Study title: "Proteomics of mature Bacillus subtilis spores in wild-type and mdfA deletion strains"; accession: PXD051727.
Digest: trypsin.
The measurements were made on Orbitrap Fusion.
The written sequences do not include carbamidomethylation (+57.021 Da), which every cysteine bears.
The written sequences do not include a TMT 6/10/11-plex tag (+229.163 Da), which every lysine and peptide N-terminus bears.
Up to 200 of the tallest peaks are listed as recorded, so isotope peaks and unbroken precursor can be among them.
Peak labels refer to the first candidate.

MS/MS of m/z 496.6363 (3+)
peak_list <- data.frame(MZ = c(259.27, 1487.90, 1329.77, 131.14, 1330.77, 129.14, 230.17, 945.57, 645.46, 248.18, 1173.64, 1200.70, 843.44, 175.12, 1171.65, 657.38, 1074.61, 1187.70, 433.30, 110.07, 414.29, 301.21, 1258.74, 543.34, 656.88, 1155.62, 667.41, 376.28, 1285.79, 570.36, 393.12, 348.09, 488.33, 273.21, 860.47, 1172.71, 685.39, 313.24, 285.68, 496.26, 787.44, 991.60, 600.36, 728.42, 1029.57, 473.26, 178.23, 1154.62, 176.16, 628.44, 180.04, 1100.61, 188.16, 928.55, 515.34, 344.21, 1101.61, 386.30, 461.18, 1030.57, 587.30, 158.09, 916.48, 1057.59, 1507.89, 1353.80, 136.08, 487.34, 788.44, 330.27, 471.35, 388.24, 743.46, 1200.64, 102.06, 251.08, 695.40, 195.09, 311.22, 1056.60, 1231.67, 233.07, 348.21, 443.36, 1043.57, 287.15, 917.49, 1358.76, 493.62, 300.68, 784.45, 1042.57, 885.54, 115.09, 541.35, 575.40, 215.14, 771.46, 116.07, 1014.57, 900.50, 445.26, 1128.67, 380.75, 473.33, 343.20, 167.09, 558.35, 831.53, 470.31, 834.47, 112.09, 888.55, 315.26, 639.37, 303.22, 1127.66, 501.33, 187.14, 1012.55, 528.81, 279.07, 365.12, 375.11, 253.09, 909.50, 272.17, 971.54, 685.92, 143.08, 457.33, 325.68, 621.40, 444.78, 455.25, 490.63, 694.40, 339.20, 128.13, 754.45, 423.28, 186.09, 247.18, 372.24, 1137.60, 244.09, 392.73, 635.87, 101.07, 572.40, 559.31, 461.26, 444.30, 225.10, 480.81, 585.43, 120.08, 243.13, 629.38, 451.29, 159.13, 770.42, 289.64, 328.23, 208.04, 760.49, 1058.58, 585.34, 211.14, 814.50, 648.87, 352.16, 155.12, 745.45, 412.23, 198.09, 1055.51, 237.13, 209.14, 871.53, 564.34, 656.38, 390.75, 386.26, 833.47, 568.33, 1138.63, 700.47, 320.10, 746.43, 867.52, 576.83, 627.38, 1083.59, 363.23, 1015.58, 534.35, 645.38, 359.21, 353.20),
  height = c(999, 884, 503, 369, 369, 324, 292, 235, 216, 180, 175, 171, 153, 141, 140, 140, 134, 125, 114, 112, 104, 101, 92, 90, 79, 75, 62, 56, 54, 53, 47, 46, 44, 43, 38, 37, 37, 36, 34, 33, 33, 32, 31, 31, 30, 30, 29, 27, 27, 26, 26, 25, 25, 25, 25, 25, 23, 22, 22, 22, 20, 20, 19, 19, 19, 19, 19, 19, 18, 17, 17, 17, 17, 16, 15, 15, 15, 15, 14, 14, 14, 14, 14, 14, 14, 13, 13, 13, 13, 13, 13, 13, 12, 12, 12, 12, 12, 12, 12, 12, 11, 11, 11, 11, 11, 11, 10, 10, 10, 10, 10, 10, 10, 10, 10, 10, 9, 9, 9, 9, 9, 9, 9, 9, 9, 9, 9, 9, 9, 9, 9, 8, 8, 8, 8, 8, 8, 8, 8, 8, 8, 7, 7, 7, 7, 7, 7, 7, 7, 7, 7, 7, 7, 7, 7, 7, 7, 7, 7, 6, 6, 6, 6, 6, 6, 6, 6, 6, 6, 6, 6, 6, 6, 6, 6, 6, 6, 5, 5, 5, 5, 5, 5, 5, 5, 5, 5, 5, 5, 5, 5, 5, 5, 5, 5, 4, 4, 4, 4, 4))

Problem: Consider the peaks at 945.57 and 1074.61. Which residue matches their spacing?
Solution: Measured gap 129.04 versus residue mass 129.04: a match to glutamate (E).

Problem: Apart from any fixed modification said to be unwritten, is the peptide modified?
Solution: Negative.

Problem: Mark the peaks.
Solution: 175.12: y1 | 645.46: y3 | 760.49: y4 | 380.75: y4 2+ | 831.53: y5 | 888.55: y6 | 444.78: y6 2+ | 945.57: y7 | 1074.61: y8 | 1187.70: y9 | 301.21: b1 | 414.29: b2 | 543.34: b3 | 600.36: b4 | 657.38: b5 | 728.42: b6 | 843.44: b7 | 1200.70: b8 | 158.09: y1-NH3 | 628.44: y3-NH3 | 743.46: y4-NH3 | 372.24: y4-NH3 2+ | 814.50: y5-NH3 | 871.53: y6-NH3 | 928.55: y7-NH3 | 1056.60: y8-H2O | 1057.59: y8-NH3 | 528.81: y8-H2O 2+ | 585.34: y9-H2O 2+ | 639.37: b5-H2O | 273.21: a1 | 386.30: a2 | 515.34: a3 | 629.38: a5 | 1172.71: a8 | 490.63: precursor-H2O 3+ | 1487.90: precursor | 186.09: internal GGA | 244.09: internal EGG | 102.06: immonium E | 112.09: immonium R-NH3 | 230.17: whole tag | 128.13: reporter ion | 129.14: reporter ion | 131.14: reporter ion

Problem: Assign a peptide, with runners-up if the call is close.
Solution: AIEGGADKIR, 0.99

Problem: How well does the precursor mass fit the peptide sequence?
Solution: The error is -0.2 ppm relative to the theoretical m/z of 496.6364.

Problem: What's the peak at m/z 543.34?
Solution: Peak m/z 543.34 -> b3: the first 3 residues (AIE), charge 1+.